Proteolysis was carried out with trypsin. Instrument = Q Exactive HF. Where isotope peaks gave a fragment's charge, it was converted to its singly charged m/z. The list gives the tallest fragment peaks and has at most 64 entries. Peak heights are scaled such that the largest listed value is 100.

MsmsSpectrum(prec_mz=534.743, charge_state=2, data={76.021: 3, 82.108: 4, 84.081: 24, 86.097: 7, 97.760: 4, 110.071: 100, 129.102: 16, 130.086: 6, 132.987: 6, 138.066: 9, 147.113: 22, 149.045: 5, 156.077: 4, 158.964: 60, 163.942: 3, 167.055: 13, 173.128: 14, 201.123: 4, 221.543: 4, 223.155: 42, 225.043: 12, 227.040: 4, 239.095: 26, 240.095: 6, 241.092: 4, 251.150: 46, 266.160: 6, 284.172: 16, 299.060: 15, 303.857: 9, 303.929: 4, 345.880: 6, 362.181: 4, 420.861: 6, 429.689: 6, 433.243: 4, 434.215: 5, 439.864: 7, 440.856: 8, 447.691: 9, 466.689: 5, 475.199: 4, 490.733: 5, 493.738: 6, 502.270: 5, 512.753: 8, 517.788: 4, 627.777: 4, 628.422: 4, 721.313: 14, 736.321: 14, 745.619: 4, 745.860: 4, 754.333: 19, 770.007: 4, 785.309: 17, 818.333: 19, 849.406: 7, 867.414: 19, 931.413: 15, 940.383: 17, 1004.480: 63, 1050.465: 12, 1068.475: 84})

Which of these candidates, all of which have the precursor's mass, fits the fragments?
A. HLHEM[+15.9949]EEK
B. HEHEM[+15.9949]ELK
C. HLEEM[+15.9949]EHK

C, peptide HLEEM[+15.9949]EHK. Ion matches (b and y): 4 for A, 2 for B and 6 for C.

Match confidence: confident, 99%
Peak annotations:
* 147.113 = y1
* 284.172 = y2
* 818.333 = y6
* 931.413 = y7
* 251.150 = b2
* 785.309 = b6
* 129.102 = y1-H2O
* 130.086 = y1-NH3
* 266.160 = y2-H2O
* 754.333 = y6-CH4SO
* 867.414 = y7-CH4SO
* 362.181 = b3-H2O
* 721.313 = b6-CH4SO
* 223.155 = a2
* 1068.475 = precursor
* 84.081 = K-NH3 immonium
* 86.097 = L/I immonium
* 110.071 = H immonium